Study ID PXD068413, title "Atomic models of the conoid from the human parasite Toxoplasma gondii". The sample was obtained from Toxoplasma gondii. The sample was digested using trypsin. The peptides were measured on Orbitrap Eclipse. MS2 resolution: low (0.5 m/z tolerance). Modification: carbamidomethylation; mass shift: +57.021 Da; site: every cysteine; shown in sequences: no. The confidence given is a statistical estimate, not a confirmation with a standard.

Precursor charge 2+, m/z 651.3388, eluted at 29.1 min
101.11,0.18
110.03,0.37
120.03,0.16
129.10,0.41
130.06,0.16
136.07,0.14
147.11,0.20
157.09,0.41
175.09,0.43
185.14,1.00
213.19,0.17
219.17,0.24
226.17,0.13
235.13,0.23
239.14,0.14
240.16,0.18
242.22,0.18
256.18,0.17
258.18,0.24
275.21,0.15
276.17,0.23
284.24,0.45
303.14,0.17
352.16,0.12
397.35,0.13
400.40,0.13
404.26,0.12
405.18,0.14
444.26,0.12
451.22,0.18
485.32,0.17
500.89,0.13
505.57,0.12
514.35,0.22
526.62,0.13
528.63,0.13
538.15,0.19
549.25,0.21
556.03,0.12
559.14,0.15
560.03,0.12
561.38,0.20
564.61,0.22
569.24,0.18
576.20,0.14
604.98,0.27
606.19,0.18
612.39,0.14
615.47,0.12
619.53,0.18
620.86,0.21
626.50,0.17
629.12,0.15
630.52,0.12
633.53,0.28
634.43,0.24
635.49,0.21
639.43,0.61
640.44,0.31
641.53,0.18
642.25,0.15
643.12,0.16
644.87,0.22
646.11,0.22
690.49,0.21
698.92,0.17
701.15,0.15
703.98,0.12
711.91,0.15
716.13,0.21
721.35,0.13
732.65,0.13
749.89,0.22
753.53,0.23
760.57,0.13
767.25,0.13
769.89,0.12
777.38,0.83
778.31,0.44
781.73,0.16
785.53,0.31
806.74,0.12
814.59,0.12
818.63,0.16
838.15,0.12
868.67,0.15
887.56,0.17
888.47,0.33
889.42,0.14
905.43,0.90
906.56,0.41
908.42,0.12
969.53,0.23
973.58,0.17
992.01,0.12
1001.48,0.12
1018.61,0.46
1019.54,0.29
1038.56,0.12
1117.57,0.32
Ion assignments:
y1 175.09
y2 303.14
y4 561.38
y6 777.38
y7 905.43
y8 1018.61
y9 1117.57
b2 185.14
b3 284.24
b4 397.35
b6 612.39
y8-NH3 1001.48
a3 256.18
a2 or y1-H2O 157.09
y6 13C 778.31
y7 13C 906.56
y8 13C 1019.54
Interpretation: ALVLQSEEEQR
How sure: firm
Elemental formula: C54H92N16O21
Theoretical neutral mass: 1300.6623 Da
Error: +0.6 ppm
Share of listed intensity explained: 31%
From protein: Uncharacterized protein (TGME49_253910, S8GIT6)
Species: Toxoplasma gondii
Order taken from the database: A1-L2